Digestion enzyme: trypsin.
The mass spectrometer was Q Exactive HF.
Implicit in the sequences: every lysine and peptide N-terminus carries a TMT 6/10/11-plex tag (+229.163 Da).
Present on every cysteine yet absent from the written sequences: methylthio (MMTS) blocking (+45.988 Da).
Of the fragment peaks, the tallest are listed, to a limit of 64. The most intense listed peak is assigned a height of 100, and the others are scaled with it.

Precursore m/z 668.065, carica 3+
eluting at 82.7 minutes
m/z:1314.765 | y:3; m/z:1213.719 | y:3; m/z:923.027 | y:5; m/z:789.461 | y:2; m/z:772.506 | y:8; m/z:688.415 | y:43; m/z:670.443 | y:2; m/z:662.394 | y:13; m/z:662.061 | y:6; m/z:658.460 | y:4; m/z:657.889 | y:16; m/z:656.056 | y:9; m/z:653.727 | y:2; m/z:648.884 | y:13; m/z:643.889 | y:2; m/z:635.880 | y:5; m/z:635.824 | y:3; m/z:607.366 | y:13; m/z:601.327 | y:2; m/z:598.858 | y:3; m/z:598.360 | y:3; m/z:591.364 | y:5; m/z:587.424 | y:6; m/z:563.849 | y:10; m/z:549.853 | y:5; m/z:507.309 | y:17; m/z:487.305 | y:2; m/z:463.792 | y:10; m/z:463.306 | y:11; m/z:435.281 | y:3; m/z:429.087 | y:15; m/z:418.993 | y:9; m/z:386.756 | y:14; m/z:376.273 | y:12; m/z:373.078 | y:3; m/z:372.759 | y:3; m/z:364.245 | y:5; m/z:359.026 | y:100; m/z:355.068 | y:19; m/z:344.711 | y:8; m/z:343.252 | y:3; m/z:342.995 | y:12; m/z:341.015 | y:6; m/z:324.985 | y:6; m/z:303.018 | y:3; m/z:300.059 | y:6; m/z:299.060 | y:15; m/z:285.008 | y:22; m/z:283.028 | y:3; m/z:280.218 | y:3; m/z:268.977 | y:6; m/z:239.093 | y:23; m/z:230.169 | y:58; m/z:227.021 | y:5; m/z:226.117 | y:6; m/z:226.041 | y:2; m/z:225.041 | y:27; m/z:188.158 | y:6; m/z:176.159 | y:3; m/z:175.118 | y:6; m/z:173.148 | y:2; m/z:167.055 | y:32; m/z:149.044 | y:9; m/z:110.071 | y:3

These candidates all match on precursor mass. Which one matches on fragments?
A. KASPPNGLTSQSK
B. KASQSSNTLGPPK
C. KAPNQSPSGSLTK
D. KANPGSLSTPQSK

Answer: D
The counts of b and y ions that match are 5 for A, 3 for B, 5 for C and 18 for D.

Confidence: 0.99
Matched peaks: {"230.169": "cleaved tag", "344.711": "y4++", "376.273": "y1", "386.756": "b3++", "435.281": "b4++", "463.306": "y2", "463.792": "b5++", "507.309": "b6++", "563.849": "b7++", "587.424": "b1", "591.364": "y3", "598.360": "b8-H2O++", "598.858": "b8-NH3++", "607.366": "b8++", "648.884": "b9-H2O++", "657.889": "b9++", "658.460": "b2", "662.061": "prec-H2O+++", "662.394": "prec-NH3+++", "688.415": "y4", "772.506": "b3", "789.461": "y5", "1213.719": "b8", "1314.765": "b9"}